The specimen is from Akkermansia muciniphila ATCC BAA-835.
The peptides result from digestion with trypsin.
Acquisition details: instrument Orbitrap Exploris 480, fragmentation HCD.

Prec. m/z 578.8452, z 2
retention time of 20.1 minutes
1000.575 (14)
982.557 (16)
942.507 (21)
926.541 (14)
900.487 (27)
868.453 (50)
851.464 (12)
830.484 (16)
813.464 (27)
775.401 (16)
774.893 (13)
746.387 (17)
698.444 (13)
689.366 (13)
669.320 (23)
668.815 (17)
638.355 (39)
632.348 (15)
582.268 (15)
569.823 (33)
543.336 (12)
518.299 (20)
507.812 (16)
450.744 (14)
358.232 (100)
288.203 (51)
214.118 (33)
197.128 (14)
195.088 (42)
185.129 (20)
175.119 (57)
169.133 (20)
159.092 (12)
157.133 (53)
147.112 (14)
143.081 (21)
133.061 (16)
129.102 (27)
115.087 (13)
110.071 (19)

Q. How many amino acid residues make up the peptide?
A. The peptide is 11 residues long.

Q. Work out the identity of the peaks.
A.
  175.119 y1 +R
  358.232 y6²⁺
  830.484 y7 +D
  507.812 y9²⁺ +AL
  143.081 b2 +AA
  214.118 b3 +A
  813.464 y7-NH3
  926.541 y8-NH3
  115.087 a2

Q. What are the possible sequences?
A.
  AAALDSALIRR (confidence 0.99)

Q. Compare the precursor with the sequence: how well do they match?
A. The calculated m/z is 578.8435, so the error is +3.0 ppm.

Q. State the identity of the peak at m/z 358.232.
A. The ion y6²⁺ gives the peak at m/z 358.232; it corresponds to the last 6 residues (SALIRR), charge 2+.